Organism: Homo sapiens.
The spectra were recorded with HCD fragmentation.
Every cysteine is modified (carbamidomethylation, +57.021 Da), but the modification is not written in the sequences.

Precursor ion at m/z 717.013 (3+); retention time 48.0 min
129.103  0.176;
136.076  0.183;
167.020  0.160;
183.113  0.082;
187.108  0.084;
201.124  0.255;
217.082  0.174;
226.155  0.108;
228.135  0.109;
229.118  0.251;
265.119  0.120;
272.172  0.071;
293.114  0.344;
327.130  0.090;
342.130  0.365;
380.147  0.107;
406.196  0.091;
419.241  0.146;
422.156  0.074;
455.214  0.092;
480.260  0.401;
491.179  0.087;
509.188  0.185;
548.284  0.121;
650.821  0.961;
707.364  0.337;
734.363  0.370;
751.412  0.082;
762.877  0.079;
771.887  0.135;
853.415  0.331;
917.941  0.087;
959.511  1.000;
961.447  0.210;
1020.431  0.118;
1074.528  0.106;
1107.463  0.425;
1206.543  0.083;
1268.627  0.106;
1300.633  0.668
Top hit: AGVSEYELPEDPKWEFPR
Confidence: 99%
Formula: C99H141N23O31; Monoisotopic mass: 2148.0164 Da; Share of listed intensity explained: 77%; Cleavages seen: 11 of 17; Neutral mass: 2148.017 Da; Order not fixed by the main ion series: A1-V3, P9-D11, P12-K13, P17-R18
Annotation: y(2)+ +PR 272.172, y(3)+ +F 419.241, y(4)+ +E 548.284, y(5)+ +W 734.363, y(7)+ +PK 959.511, y(7)++ 480.260, y(10)+ +PED 1300.633, y(10)++ 650.821, y(11)++ +L 707.364, y(12)++ +E 771.887, y(13)++ +Y 853.415, y(14)++ +E 917.941, y(15)++ +S 961.447, b(3)+ +AGV 228.135, y(12)-H2O++ 762.877, int(VS) 187.108, int(SE) 217.082, int(PK) 226.155, int(EY-CO) 265.119, int(EY) 293.114, int(PED) 342.130, int(SEY) 380.147, int(YEL) 406.196, int(EYE) 422.156, int(LPED) 455.214, int(SEYE) 509.188, Y immonium 136.076